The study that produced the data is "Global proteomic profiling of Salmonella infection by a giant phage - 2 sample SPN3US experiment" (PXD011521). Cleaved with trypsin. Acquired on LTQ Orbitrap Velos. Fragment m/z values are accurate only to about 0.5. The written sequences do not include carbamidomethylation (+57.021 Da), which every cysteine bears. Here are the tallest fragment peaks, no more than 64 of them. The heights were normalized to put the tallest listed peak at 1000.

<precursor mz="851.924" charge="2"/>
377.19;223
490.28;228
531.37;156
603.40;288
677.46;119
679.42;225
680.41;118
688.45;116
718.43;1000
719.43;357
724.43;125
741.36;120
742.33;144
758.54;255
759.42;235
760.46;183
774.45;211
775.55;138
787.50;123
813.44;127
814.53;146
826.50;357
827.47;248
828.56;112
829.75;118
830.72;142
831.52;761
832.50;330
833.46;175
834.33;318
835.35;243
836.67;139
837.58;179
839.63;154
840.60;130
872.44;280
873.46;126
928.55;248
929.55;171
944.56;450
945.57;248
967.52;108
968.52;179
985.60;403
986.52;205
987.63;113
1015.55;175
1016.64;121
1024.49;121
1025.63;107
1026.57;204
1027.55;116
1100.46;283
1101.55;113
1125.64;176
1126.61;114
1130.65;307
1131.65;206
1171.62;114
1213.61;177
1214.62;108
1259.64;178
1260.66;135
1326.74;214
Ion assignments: 377.19 y3, 490.28 y4, 603.40 y5, 718.43 y6, 831.52 y7, 944.56 y8, 1015.55 y9, 1130.65 y10, 1259.64 y11, 688.45 b6, 872.44 b8, 985.60 b9, 1213.61 b11, 1326.74 b12, 814.53 y7-NH3, 741.36 b7-H2O, 742.33 b7-NH3, 967.52 b9-H2O, 968.52 b9-NH3, 719.43 y6 isotope, 832.50 y7 isotope, 873.46 b8 isotope, 945.57 y8 isotope, 986.52 b9 isotope, 1016.64 y9 isotope, 1131.65 y10 isotope, 1214.62 b11 isotope, 1260.66 y11 isotope
Rank 1: SNELEDALLDLLDSR (prob. 0.99)
Mods: none | Molecular formula: C71H119N19O29 | Calculated monoisotopic mass: 1701.8421 Da | Matched intensity: 54% | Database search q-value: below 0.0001 | Measured neutral mass: 1701.833 Da | Residues whose order the peaks leave open: S1-L4, D13-R15